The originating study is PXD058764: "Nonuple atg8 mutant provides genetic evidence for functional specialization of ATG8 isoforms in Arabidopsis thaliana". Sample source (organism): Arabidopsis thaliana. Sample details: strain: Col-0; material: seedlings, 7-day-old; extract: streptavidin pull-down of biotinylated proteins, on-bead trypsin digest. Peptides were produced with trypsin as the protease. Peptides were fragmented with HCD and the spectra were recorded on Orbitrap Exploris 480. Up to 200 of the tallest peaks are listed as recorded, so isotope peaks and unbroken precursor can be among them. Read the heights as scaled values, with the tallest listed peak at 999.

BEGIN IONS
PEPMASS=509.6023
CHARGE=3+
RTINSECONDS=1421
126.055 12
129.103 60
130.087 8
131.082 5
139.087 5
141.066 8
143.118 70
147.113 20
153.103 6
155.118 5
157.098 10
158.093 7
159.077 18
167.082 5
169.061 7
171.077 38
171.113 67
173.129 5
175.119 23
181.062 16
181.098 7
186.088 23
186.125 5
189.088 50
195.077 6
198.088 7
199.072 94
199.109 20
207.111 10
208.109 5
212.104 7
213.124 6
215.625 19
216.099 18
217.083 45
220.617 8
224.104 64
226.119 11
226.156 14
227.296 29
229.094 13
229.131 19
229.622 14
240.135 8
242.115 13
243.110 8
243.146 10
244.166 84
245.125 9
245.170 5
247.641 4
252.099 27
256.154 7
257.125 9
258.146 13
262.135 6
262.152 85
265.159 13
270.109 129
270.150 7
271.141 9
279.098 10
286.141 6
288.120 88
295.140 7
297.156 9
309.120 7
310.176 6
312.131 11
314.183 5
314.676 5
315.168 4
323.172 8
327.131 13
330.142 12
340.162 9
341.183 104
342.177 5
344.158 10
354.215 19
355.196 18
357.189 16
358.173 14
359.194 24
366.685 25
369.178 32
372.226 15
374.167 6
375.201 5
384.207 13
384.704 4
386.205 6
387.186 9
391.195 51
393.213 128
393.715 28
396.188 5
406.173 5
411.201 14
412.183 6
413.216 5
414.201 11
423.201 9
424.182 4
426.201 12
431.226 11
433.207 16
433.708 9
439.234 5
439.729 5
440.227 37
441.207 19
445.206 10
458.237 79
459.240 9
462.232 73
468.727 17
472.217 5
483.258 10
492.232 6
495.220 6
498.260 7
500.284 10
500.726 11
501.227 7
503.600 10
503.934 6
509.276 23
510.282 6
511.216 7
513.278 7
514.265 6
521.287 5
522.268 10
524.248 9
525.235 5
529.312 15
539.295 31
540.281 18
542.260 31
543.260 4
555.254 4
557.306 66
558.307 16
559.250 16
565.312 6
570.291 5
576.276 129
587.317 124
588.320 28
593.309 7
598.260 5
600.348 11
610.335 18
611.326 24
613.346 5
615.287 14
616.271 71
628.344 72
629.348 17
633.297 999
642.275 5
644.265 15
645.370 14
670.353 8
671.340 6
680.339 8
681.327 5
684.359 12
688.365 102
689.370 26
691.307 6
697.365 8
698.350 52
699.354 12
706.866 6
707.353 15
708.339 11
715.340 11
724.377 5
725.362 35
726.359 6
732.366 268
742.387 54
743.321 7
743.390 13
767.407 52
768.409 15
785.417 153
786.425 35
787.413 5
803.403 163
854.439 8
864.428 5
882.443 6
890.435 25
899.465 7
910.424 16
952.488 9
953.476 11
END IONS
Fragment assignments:
147.113	y1+ +K
244.166	y2+ +P
372.226	y3+ +Q
500.284	y4+ +Q
587.317	y5+ +S
688.365	y6+ +T
785.417	y7+ +P
393.213	y7++
899.465	y8+ +N
243.146	b2+ +KN
357.189	b3+ +N
458.237	b4+ +T
229.622	b4++
557.306	b5+ +V
628.344	b6+ +A
314.676	b6++
742.387	b7+ +N
514.265	b10++ +PTS
129.103	y1-H2O+
130.087	y1-NH3+
226.156	y2-H2O+
354.215	y3-H2O+
355.196	y3-NH3+
483.258	y4-NH3+
570.291	y5-NH3+
670.353	y6-H2O+
671.340	y6-NH3+
767.407	y7-H2O+
384.207	y7-H2O++
882.443	y8-NH3+
952.488	y9-H2O+
953.476	y9-NH3+
226.119	b2-NH3+
340.162	b3-NH3+
440.227	b4-H2O+
441.207	b4-NH3+
220.617	b4-H2O++
539.295	b5-H2O+
540.281	b5-NH3+
270.150	b5-H2O++
610.335	b6-H2O+
724.377	b7-H2O+
725.362	b7-NH3+
462.232	b9-NH3++
529.312	a5+
600.348	a6+
503.600	precursor-H2O+++
286.141	int(PTS)
297.156	int(NTV-H2O)
312.131	int(NNT-H2O)
315.168	int(NTV)
330.142	int(NNT)
344.158	int(SQQ)
386.205	int(NTVA)
414.201	int(PTSQ)
445.206	int(TSQQ)
542.260	int(PTSQQ)
245.170	y2+ iso1
393.715	y7++ iso1
459.240	b4+ iso1
503.934	precursor-H2O+++ iso1
543.260	int(PTSQQ) iso1
558.307	b5+ iso1
588.320	y5+ iso1
629.348	b6+ iso1
689.370	y6+ iso1
743.390	b7+ iso1
768.409	y7-H2O+ iso1
786.425	y7+ iso1
Best candidate: KNNTVANPTSQQPK
Certainty: very strong, 99%
Monoisotopic mass: 1525.7849 Da | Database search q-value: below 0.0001